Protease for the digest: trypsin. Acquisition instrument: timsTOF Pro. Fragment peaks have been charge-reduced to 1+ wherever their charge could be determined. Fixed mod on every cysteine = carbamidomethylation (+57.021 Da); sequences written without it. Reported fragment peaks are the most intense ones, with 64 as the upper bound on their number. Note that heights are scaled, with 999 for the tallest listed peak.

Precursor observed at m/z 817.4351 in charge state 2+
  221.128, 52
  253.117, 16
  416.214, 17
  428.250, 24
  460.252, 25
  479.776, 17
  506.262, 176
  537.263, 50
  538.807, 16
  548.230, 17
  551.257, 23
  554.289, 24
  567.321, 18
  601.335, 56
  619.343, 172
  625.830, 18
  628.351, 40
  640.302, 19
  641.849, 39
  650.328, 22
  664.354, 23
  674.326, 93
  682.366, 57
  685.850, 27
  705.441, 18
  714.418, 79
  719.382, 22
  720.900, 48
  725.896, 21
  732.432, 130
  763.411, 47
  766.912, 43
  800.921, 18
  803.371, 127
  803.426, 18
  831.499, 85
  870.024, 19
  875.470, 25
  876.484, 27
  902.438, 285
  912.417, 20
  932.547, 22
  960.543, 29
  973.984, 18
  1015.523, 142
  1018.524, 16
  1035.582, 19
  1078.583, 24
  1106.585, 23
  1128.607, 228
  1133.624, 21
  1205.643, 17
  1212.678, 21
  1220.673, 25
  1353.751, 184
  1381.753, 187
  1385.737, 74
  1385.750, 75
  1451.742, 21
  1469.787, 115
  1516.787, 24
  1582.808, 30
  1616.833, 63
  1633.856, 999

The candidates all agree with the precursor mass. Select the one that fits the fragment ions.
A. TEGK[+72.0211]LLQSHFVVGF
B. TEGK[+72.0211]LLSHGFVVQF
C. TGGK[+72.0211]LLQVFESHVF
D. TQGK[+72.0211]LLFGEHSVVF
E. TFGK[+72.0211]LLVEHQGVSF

Answer: E
Ion types: b and y; matched: 1 for A, 1 for B, 2 for C, 1 for D and 16 for E.

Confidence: good
Labelled peaks:
- a2, 221.128
- y2, 253.117
- b4, 506.262
- y5, 537.263
- b5-H2O, 601.335
- b5, 619.343
- b11++, 641.849
- y6, 674.326
- b12-H2O++, 682.366
- b6-H2O, 714.418
- b13-H2O++, 725.896
- b6, 732.432
- y13++, 766.912
- y7, 803.371
- b7, 831.499
- y8, 902.438
- a8, 932.547
- b8, 960.543
- y9, 1015.523
- y10, 1128.607
- a12, 1353.751
- b12, 1381.753
- y12, 1385.737
- b13-NH3, 1451.742
- precursor, 1633.856